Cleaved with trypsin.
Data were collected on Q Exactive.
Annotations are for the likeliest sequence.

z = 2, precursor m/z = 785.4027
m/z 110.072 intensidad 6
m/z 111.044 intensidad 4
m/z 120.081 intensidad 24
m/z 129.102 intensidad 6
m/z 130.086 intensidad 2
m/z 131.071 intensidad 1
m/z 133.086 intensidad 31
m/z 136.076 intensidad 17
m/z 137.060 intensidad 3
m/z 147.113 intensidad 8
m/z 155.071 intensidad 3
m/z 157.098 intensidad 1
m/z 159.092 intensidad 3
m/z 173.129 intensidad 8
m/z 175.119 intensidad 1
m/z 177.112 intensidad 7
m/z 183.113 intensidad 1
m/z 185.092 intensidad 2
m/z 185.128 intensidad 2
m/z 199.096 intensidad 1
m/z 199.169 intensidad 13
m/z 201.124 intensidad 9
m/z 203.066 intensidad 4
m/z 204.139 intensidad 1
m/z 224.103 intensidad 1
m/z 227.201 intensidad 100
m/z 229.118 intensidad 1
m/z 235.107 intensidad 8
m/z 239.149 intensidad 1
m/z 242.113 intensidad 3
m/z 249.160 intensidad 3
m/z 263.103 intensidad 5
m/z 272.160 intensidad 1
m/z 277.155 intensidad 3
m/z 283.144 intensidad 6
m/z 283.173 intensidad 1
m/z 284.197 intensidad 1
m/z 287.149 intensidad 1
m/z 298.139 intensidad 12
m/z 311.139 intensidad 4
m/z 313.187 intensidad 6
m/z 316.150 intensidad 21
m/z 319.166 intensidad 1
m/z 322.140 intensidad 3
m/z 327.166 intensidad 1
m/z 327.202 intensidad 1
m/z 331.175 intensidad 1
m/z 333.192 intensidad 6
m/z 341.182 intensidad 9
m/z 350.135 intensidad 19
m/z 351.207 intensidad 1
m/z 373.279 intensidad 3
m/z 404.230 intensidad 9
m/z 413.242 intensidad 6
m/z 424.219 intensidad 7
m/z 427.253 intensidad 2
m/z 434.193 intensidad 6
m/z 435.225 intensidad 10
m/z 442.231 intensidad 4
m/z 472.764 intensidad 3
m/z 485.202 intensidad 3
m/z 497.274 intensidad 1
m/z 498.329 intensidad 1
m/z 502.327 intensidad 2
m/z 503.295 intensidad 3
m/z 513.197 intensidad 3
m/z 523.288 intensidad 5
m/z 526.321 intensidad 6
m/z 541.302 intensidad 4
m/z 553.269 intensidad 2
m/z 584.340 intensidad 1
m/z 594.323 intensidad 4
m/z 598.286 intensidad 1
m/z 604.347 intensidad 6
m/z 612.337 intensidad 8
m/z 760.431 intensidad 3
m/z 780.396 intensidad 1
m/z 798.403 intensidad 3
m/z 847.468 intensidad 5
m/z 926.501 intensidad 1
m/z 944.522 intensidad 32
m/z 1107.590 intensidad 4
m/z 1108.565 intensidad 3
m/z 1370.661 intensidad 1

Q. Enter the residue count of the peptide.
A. Residues: 14.

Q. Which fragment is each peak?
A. 147.113 y1+, 333.192 y2+, 404.230 y3+, 503.295 y4+, 604.347 y5+, 760.431 y7+, 847.468 y8+, 944.522 y9+, 472.764 y9++, 1107.590 y10+, 201.124 b2+, 316.150 b3+, 129.102 y1-H2O+, 130.086 y1-NH3+, 183.113 b2-H2O+, 298.139 b3-H2O+, 173.129 a2+, 224.103 int. PSG-H2O, 242.113 int. PSG, 272.160 int. TVA, 341.182 int. PSGV, 350.135 int. SDF, 442.231 int. PSGVT, 513.197 int. SDFY, 541.302 int. PSGVTV, 120.081 F immonium, 136.076 Y immonium, 159.092 W immonium

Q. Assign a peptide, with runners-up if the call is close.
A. ISDFYPSGVTVAWK
Confidence: very strong
Could also be: nothing close